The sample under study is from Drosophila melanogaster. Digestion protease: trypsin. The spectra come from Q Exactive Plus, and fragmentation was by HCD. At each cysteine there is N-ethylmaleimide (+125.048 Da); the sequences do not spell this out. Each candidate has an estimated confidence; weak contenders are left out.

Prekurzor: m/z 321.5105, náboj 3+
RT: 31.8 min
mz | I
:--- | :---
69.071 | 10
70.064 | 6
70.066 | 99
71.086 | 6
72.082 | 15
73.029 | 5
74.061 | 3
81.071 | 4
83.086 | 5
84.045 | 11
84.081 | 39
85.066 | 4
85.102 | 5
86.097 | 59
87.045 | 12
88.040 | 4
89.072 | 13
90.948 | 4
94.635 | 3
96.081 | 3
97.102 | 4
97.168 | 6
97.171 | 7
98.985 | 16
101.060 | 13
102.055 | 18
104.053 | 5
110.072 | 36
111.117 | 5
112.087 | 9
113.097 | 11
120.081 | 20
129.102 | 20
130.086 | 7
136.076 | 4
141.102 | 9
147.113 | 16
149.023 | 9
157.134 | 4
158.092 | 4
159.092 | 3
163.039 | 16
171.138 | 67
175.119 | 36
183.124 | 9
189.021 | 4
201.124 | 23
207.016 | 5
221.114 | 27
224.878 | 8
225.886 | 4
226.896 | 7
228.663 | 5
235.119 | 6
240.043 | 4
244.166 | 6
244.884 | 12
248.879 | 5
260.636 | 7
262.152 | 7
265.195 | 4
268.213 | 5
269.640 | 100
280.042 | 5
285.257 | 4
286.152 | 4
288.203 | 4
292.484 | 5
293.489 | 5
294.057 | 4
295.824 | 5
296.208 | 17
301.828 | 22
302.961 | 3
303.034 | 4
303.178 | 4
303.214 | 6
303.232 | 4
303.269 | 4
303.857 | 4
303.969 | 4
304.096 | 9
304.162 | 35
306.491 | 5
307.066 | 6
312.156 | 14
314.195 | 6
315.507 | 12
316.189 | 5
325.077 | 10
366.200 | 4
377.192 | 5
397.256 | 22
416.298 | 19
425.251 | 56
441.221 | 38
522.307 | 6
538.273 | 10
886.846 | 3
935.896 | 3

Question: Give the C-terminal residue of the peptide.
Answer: Residue: arginine (R).

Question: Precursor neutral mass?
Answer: 961.510 Da, the result of (m/z minus 1.00728) times 3.

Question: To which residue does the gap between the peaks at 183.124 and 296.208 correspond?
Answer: The match is leucine or isoleucine (L/I): gap 113.084, residue mass 113.084.

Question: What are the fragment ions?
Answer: 175.119 -> y1, 304.162 -> y2, 441.221 -> y3, 221.114 -> y3^2, 538.273 -> y4, 269.640 -> y4^2, 183.124 -> b1, 296.208 -> b2, 425.251 -> b3, 522.307 -> b4, 158.092 -> y1-NH3, 286.152 -> y2-H2O, 260.636 -> y4-H2O^2, 268.213 -> a2, 397.256 -> a3, 315.507 -> prec-H2O^3, 235.119 -> int(PH), 70.066 -> imm(P), 84.045 -> imm(E-H2O), 86.097 -> imm(L/I), 102.055 -> imm(E), 110.072 -> imm(H), 112.087 -> imm(R-NH3)

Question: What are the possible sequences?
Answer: (+26.02)-RLEPHER (confidence 0.85)

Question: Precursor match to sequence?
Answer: We calculate m/z 321.5104, so the error is +0.3 ppm.

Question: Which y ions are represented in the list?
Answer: y1, y2, y3 and y4.